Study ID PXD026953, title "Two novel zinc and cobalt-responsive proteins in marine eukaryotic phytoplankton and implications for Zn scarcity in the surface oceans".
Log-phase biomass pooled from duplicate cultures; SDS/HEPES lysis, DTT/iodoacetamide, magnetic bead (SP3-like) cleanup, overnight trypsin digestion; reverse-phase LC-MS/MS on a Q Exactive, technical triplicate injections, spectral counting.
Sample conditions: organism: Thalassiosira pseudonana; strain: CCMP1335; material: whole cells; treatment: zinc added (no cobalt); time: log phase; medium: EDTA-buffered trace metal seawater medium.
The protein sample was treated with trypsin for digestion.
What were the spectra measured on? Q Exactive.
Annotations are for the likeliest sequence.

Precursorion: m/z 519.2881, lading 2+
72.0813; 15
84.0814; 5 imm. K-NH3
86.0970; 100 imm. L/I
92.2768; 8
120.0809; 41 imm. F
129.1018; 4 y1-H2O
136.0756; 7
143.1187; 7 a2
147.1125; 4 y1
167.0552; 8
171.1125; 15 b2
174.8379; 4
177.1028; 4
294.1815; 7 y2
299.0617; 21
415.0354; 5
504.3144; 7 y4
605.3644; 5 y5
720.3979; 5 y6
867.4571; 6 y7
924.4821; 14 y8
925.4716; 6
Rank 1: LGFDTPLFK
Probability correct: 0.99
Mods: none
Formula: C51H76N10O13
Intensity explained: 74%
Bond coverage: 7 of 8
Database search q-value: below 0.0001
Neutral mass: 1036.562 Da